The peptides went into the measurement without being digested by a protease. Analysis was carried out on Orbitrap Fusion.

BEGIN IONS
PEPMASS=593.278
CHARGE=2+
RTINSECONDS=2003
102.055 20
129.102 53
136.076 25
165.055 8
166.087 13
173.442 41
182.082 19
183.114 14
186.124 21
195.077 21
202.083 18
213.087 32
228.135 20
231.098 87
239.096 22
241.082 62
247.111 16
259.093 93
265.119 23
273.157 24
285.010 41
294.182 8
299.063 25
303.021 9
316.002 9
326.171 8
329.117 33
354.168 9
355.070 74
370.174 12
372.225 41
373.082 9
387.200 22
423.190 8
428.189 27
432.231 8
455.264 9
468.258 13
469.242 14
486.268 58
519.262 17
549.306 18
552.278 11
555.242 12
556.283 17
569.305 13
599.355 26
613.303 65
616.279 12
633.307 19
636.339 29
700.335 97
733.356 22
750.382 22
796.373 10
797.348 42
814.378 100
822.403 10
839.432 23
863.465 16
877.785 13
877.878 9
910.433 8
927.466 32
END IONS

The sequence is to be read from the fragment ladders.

At charge 2+, a precursor m/z of 593.278 gives a neutral mass of 1184.541 Da.

Starting from water plus a proton (19.018), the y series reads from the C-terminus:
y1 182.082: +163.064 = Y
y2 329.117: +147.035 = M(+15.99)
y3 428.189: +99.072 = V
y4 556.283: +128.094 = K
y5 613.303: +57.020 = G
y6 700.335: +87.032 = S
y7 814.378: +114.043 = N
y8 927.466: +113.088 = L/I
Mass difference, last y ion to MH+: 258.08 = perhaps E + E

Reading, N- to C-terminus: (258.08 Da)LNSGKVM(+15.99)Y (unresolved stretches are given as masses). L is written for L/I.

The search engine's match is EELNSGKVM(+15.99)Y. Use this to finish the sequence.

- EE: calculated 258.085, observed 258.08
Its calculated mass is 1184.538 Da, and the precursor gives 1184.541.

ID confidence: confident, 99%
Peak assignments: 102.055 a1, 136.076 Y immonium, 182.082 y1, 186.124 internal GK, 202.083 internal NS, 228.135 internal LN, 231.098 a2, 241.082 b2-H2O, 247.111 internal VM(+15.99), 259.093 b2, 265.119 y2-CH4SO, 273.157 internal SGK, 329.117 y2, 354.168 b3-H2O, 372.225 internal SGKV, 387.200 internal NSGK, 428.189 y3, 432.231 internal GKVM(+15.99), 549.306 y5-CH4SO, 555.242 b5-H2O, 556.283 y4, 613.303 y5, 636.339 y6-CH4SO, 700.335 y6, 750.382 y7-CH4SO, 796.373 y7-H2O, 797.348 y7-NH3, 814.378 y7, 839.432 b8-H2O, 863.465 y8-CH4SO, 910.433 y8-NH3, 927.466 y8